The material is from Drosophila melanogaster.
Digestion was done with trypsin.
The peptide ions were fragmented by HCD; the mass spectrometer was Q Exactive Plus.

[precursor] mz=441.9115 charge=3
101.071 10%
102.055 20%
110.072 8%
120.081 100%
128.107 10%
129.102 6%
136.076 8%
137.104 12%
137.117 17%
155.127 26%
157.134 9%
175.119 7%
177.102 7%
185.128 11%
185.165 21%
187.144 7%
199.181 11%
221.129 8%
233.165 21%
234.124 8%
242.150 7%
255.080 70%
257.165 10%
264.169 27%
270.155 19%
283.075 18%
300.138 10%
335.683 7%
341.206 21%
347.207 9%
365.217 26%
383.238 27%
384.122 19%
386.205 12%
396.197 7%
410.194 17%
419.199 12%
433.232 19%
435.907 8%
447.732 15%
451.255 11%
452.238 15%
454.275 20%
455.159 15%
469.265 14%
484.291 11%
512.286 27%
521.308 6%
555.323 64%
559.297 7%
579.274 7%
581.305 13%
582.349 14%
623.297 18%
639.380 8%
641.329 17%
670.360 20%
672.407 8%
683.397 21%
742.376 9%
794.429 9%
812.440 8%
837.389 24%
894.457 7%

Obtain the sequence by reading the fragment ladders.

Precursor m/z 441.9115, charge 3+, neutral mass 1322.713 Da.

y ladder (C-terminus first), start = water + proton (19.018):
y1 155.127: +136.109 = K(+8.01)
y2 341.206: +186.079 = W
y3 469.265: +128.059 = Q
y4 582.349: +113.084 = L/I
y5 683.397: +101.048 = T
y6 812.440: +129.043 = E
Spacing between the final y ion and MH+: 511.28 = a gap of unknown composition

b ladder, read from the N-terminal end, beginning with a proton (1.007):
b(n) 264.169: +263.162 = a gap of unknown composition
b(n) 365.217: +101.048 = T
b(n) 512.286: +147.069 = F
b(n) 641.329: +129.043 = E
b(n) 742.376: +101.047 = T

Together the steps give [263.162 Da]TFETLQWK(+8.01), with each open stretch written as its mass. L = Leu or Ile.

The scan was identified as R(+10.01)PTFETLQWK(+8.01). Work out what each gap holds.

The gap of 263.162 is R(+10.01)P, calculated 263.162.
Total: 1322.710 Da calculated, 1322.713 Da from the precursor.

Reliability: 99%
Fragment annotation:
Imm-Q 101.071
Imm-E 102.055
Imm-F 120.081
y1-18 137.117
y1 155.127
b2 264.169
y2 341.206
b3-18 347.207
b3 365.217
precursor-18^3 435.907
y3-18 451.255
y3-17 452.238
y3 469.265
a4 484.291
b4 512.286
y4 582.349
b5 641.329
y5 683.397
b6 742.376
y6-18 794.429
y6 812.440